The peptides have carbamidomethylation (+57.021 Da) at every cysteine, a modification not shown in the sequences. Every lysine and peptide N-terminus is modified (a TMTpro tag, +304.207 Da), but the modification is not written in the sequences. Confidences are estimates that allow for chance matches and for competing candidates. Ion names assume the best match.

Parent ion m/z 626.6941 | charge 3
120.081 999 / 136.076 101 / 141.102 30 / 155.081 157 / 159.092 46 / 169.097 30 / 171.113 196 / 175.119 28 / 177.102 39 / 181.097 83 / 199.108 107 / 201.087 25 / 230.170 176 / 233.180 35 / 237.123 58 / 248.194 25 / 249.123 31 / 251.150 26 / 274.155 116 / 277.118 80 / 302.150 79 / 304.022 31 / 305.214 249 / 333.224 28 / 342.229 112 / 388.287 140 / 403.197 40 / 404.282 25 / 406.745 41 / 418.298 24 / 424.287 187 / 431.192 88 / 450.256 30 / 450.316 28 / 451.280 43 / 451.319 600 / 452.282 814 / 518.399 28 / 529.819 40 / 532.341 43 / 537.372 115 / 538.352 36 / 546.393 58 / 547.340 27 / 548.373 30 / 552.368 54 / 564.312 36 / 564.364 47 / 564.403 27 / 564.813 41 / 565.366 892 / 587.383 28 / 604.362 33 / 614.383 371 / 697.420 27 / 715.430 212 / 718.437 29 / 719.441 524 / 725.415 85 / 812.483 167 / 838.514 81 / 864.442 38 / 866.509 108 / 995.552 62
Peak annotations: 120.081 (Imm-F) | 136.076 (Imm-Y) | 141.102 (internal AP-CO) | 155.081 (internal PG) | 169.097 (internal AP) | 171.113 (internal PT-CO) | 181.097 (internal PT-H2O) | 199.108 (internal PT) | 201.087 (internal EA) | 249.123 (internal FE-CO) | 277.118 (internal FE) | 302.150 (internal PGF) | 305.214 (tag ion) | 406.745 (y4++) | 424.287 (a1) | 431.192 (internal PGFE) | 451.319 (y1) | 452.282 (b1) | 537.372 (a2) | 565.366 (b2) | 614.383 (y2) | 697.420 (y3-H2O) | 715.430 (y3) | 719.441 (b4) | 812.483 (y4) | 838.514 (a5) | 866.509 (b5) | 995.552 (b6)
Top hit: FLPGFEAPTYK
Reliability: 99%
Mods: only the fixed ones | Precursor mass error: +1.1 ppm | Share of listed intensity explained: 79% | Backbone bonds with an ion: 9 of 10 | Protein: 4-hydroxyphenylpyruvate dioxygenase (Hpd, P32755) | Position in protein: 156-166 | Species: Rattus norvegicus | Observed mass: 1877.060 Da | Residues whose order the peaks leave open: P3-G4

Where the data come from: Taxonomy: Rattus norvegicus. Conditions of this sample: strain: Wistar (RjHan:WI), male; material: liver; fraction: 2. The digestion used trypsin. Mass spectrometer Q Exactive HF, fragmentation HCD.